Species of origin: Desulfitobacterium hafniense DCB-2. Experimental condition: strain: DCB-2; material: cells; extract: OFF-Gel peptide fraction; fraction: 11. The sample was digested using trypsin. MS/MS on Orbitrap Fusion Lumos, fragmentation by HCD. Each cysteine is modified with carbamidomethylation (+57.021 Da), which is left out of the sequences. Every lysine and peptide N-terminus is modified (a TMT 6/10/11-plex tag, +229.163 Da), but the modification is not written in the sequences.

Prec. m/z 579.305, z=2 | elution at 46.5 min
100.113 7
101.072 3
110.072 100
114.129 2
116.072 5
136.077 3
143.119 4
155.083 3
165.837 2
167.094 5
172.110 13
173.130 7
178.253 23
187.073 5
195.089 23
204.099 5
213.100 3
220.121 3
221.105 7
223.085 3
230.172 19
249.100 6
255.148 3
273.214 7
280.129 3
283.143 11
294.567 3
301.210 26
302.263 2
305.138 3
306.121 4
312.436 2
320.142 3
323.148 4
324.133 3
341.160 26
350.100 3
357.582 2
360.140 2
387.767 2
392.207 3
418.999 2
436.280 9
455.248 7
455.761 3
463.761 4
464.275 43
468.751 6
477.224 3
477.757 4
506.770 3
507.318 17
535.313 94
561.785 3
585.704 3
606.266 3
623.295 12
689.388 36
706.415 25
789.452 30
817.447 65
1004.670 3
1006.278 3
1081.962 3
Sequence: AYAPGQHGQ
Estimated confidence: almost certain
Runners-up: none
Theoretical neutral mass: 1156.5828 Da
Share of listed intensity explained: 76%
Observed mass: 1156.595 Da
Specificity: one end was not made by the enzyme
Order taken from the database: P4-G5, G8-Q9
Annotated peaks: 110.072 imm. H, 535.313 b3, 817.447 b6, 464.275 b2, 689.388 b5, 789.452 a6, 341.160 y3, 301.210 b1, 195.089 internal HG, 230.172 intact tag, 507.318 a3, 623.295 y6, 283.143 internal PGQ, 436.280 a2, 273.214 a1, 468.751 b7-H2O^2, 204.099 y2, 187.073 y2-NH3, 167.094 internal HG-CO, 477.757 b7^2, 323.148 y3-H2O, 477.224 internal PGQHG, 101.072 imm. Q, 606.266 y6-NH3, 136.077 imm. Y, 324.133 y3-NH3, 155.083 internal PG